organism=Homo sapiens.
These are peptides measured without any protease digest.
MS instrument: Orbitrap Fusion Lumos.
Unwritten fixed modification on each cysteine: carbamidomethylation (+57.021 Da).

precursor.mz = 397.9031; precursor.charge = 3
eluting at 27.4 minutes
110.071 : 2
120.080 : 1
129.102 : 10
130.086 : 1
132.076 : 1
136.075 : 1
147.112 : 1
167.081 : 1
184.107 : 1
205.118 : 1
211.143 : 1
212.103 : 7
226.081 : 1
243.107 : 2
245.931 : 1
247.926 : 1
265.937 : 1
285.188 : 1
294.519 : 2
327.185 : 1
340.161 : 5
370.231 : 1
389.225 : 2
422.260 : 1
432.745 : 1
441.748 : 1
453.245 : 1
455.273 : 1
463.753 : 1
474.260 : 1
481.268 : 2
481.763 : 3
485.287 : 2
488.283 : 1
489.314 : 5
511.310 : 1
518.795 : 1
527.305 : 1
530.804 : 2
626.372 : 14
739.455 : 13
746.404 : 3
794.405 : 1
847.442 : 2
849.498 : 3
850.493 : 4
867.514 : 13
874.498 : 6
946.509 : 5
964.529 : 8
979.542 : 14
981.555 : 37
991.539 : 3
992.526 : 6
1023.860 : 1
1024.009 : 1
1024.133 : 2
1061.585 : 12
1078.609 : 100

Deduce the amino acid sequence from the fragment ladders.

Since the precursor at m/z 397.9031 has charge 3+, its neutral mass is 1190.687 Da.

From the C-terminus, the y series, with water plus one proton (19.018) as its origin:
y2 205.118: +186.100 = possibly S + V (order not shown)
y4 489.314: +284.196 = possibly K + R (order not shown)
y5 626.372: +137.058 = H
y6 739.455: +113.083 = L/I
y7 867.514: +128.059 = Q
y8 981.555: +114.041 = N
y9 1078.609: +97.054 = P
What is left from the last y ion to MH+: 113.09 = L/I

Take a proton (1.007) as the start and read the b series from the N-terminus:
b2 211.143: +210.136 = possibly L/I + P (order not shown)
b4 453.245: +242.102 = possibly N + Q (order not shown)

So far the sequence reads LPNQLH{284.196}{186.100}, with masses in place of the unread parts. Mass does not tell L from I, so L stands for either.

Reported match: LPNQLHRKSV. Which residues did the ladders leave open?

284.196 Da is RK, whose residues add up to 284.196.
186.100 Da is SV, whose residues add up to 186.100.
The peptide's calculated mass is 1190.688 Da.

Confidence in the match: almost certain
Identified fragments: H immonium (110.071); int PN-CO (184.107); y2 (205.118); b2 (211.143); int PN (212.103); int NQ (243.107); int PNQ (340.161); y6 2+ (370.231); int HRK (422.260); b4 (453.245); b8-H2O 2+ (485.287); y4 (489.314); y9-H2O 2+ (530.804); y5 (626.372); y6 (739.455); int PNQLHR (746.404); y7-H2O (849.498); y7-NH3 (850.493); y7 (867.514); y8-NH3 (964.529); y8 (981.555); y9-NH3 (1061.585); y9 (1078.609)